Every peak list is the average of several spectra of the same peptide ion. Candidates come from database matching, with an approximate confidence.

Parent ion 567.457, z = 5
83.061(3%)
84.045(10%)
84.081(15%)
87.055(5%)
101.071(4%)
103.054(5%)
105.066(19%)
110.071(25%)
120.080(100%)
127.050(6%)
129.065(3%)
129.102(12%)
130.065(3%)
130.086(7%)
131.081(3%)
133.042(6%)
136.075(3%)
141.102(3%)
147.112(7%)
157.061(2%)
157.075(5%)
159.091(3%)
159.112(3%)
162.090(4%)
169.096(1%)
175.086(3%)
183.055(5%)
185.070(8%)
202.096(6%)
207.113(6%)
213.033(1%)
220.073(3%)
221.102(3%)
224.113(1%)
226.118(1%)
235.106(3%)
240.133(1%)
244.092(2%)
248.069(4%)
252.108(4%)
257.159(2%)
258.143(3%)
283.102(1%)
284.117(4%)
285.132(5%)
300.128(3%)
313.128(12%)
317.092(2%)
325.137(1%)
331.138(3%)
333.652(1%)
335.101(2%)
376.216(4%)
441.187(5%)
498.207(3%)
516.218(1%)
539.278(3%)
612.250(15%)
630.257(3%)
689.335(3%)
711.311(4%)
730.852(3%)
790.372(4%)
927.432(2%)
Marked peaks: 147.112 y1+ +K | 376.216 y3+ +TQ | 539.278 y4+ +Y | 226.118 y5+++ +H | 790.372 y6+ +N | 927.432 y7+ +H | 689.335 y11++ | 331.138 b2+ +W(+15.99)Q | 516.218 b4+ +QG | 630.257 b5+ +N | 129.102 y1-H2O+ | 130.086 y1-NH3+ | 257.159 y2-H2O+ | 258.143 y2-NH3+ | 313.128 b2-H2O+ | 441.187 b3-H2O+ | 498.207 b4-H2O+ | 612.250 b5-H2O+ | 711.311 b6-H2O+ | 175.086 a1+ | 207.113 FS-CO internal | 220.073 SC(+57.02)-CO internal | 224.113 HN-CO internal | 235.106 FS internal | 248.069 SC(+57.02) internal | 252.108 HN internal | 300.128 QGN internal | 317.092 SC(+57.02)S-H2O internal | 335.101 SC(+57.02)S internal | 84.045 E-H2O immonium | 84.081 K-NH3 immonium | 87.055 N immonium | 101.071 Q immonium | 110.071 H immonium | 120.080 F immonium | 133.042 C(cam) immonium | 136.075 Y immonium | 159.091 W immonium
Interpretation: W(+15.99)QQGNVFSC(+57.02)SVM(+15.99)HEALHNHYTQK
Confidence: good
Lower-ranked matches: none
Elemental formula: C122H177N37O38S2; Calculated mass: 2832.2497 Da; Backbone bonds with an ion: 10 of 22; Residues whose order the peaks leave open: W1-Q2, Q3-G4, V6-M12, H13-L16, T21-Q22

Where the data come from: Fragmentation mode: HCD.